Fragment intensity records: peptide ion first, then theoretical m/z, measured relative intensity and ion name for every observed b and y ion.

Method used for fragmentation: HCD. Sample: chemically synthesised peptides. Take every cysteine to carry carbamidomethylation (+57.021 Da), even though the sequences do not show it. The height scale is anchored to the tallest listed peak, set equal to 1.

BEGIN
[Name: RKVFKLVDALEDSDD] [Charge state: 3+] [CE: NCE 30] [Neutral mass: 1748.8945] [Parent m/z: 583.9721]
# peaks
m/z 134.045 (I 1.00) y(1); m/z 249.072 (I 0.83) y(2); m/z 285.203 (I 0.04) b(2); m/z 330.221 (I 0.05) b(5)^2; m/z 336.104 (I 0.09) y(3)
m/z 384.272 (I 0.09) b(3); m/z 386.763 (I 0.09) b(6)^2; m/z 436.297 (I 0.20) b(7)^2; m/z 451.131 (I 0.05) y(4); m/z 493.811 (I 0.18) b(8)^2
m/z 529.329 (I 0.62) b(9)^2; m/z 531.340 (I 0.09) b(4); m/z 580.173 (I 0.03) y(5); m/z 585.872 (I 0.98) b(10)^2; m/z 650.393 (I 0.74) b(11)^2
m/z 659.435 (I 0.09) b(5); m/z 707.906 (I 0.89) b(12)^2; m/z 751.422 (I 0.51) b(13)^2; m/z 772.519 (I 0.12) b(6); m/z 808.936 (I 0.88) b(14)^2
m/z 871.588 (I 0.14) b(7); m/z 986.615 (I 0.10) b(8); m/z 1057.652 (I 0.03) b(9); m/z 1170.736 (I 0.03) b(10)
END

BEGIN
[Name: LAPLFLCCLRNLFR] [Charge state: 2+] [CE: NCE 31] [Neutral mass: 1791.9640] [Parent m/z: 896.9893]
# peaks
m/z 175.119 (I 0.80) y(1); m/z 282.181 (I 0.18) b(3); m/z 322.187 (I 0.12) y(2); m/z 395.265 (I 0.12) b(4); m/z 542.334 (I 0.14) b(5)
m/z 549.314 (I 0.12) y(4); m/z 655.418 (I 0.11) b(6); m/z 804.929 (I 1.00) y(12)^2; m/z 840.447 (I 0.30) y(13)^2; m/z 1138.561 (I 0.15) y(8)
m/z 1244.664 (I 0.12) b(10); m/z 1471.791 (I 0.09) b(12); m/z 1618.860 (I 0.41) b(13)
END

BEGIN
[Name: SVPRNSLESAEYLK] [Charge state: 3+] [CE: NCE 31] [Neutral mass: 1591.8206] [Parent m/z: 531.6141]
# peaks
m/z 147.113 (I 0.06) y(1); m/z 187.108 (I 0.11) b(2); m/z 260.197 (I 0.05) y(2); m/z 423.260 (I 0.06) y(3); m/z 552.303 (I 0.03) y(4)
m/z 623.340 (I 0.05) y(5); m/z 641.337 (I 0.03) b(6); m/z 655.341 (I 0.01) y(11)^2; m/z 703.867 (I 1.00) y(12)^2; m/z 710.372 (I 0.13) y(6)
m/z 754.421 (I 0.02) b(7); m/z 839.415 (I 0.10) y(7)
END

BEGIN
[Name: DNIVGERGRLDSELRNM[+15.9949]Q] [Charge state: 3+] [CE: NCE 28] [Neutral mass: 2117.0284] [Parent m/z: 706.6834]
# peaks
m/z 147.076 (I 0.08) y(1); m/z 230.077 (I 0.31) b(2); m/z 343.161 (I 0.15) b(3); m/z 499.251 (I 0.08) b(5); m/z 555.804 (I 0.08) b(10)^2
m/z 613.318 (I 1.00) b(11)^2; m/z 677.340 (I 0.08) y(5); m/z 721.355 (I 0.23) b(13)^2; m/z 893.415 (I 0.23) y(7)
END

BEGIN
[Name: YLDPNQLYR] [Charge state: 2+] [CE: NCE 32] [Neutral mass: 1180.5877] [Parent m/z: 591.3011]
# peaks
m/z 175.119 (I 0.04) y(1); m/z 277.155 (I 0.13) b(2); m/z 338.182 (I 0.06) y(2); m/z 392.182 (I 0.10) b(3); m/z 395.714 (I 0.13) y(6)^2
m/z 451.266 (I 0.04) y(3); m/z 453.227 (I 0.04) y(7)^2; m/z 579.325 (I 0.06) y(4); m/z 693.368 (I 0.08) y(5); m/z 790.421 (I 1.00) y(6)
m/z 905.448 (I 0.45) y(7); m/z 1018.532 (I 0.07) y(8)
END

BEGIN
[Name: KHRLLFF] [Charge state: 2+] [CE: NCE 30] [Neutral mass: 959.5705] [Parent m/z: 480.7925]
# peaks
m/z 166.086 (I 0.32) y(1); m/z 266.161 (I 0.03) b(2); m/z 268.177 (I 0.01) b(4)^2; m/z 313.155 (I 0.35) y(2); m/z 324.719 (I 0.18) b(5)^2
m/z 398.253 (I 0.82) b(6)^2; m/z 416.745 (I 0.63) y(6)^2; m/z 422.262 (I 0.06) b(3); m/z 535.346 (I 0.05) b(4); m/z 648.430 (I 0.31) b(5)
m/z 695.424 (I 0.28) y(5); m/z 795.499 (I 0.17) b(6); m/z 832.483 (I 1.00) y(6)
END

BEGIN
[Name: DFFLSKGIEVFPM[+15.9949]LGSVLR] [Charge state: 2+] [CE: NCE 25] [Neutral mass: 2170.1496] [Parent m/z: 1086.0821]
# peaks
m/z 175.119 (I 0.25) y(1); m/z 263.103 (I 0.25) b(2); m/z 410.171 (I 1.00) b(3); m/z 523.255 (I 0.38) b(4); m/z 531.325 (I 0.12) y(5)
m/z 610.287 (I 0.38) b(5); m/z 781.442 (I 0.38) y(14)^2; m/z 795.404 (I 0.25) b(7); m/z 824.958 (I 0.38) y(15)^2; m/z 881.500 (I 0.25) y(16)^2
m/z 888.497 (I 0.75) y(8); m/z 908.488 (I 0.38) b(8); m/z 955.034 (I 0.12) y(17)^2; m/z 1028.569 (I 0.25) y(18)^2; m/z 1035.566 (I 0.62) y(9)
m/z 1037.530 (I 0.25) b(9); m/z 1134.634 (I 0.38) y(10); m/z 1136.599 (I 0.25) b(10); m/z 1263.677 (I 0.62) y(11); m/z 1283.667 (I 0.25) b(11)
m/z 1376.761 (I 0.12) y(12); m/z 1433.782 (I 1.00) y(13); m/z 1561.877 (I 0.12) y(14); m/z 1648.909 (I 0.25) y(15)
END

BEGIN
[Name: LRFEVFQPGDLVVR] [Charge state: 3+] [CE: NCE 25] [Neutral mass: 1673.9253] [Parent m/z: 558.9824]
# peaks
m/z 175.119 (I 0.02) y(1); m/z 274.187 (I 0.03) y(2); m/z 323.190 (I 0.02) b(5)^2; m/z 373.256 (I 0.05) y(3); m/z 378.224 (I 0.62) y(7)^2
m/z 396.724 (I 0.09) b(6)^2; m/z 460.753 (I 0.10) b(7)^2; m/z 486.340 (I 0.07) y(4); m/z 546.303 (I 0.09) b(4); m/z 601.367 (I 0.05) y(5)
m/z 645.372 (I 0.49) b(5); m/z 658.388 (I 0.11) y(6); m/z 755.441 (I 1.00) y(7); m/z 792.440 (I 0.27) b(6); m/z 883.500 (I 0.02) y(8)
m/z 920.499 (I 0.21) b(7)
END

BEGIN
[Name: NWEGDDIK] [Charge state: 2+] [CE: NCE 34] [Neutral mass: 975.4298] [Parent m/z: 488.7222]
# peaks
m/z 147.113 (I 0.51) y(1); m/z 260.197 (I 1.00) y(2); m/z 274.140 (I 0.07) y(5)^2; m/z 301.130 (I 0.14) b(2); m/z 375.224 (I 0.15) y(3)
m/z 430.172 (I 0.06) b(3); m/z 490.251 (I 0.05) y(4); m/z 547.272 (I 0.60) y(5); m/z 676.315 (I 0.65) y(6); m/z 862.394 (I 0.05) y(7)
END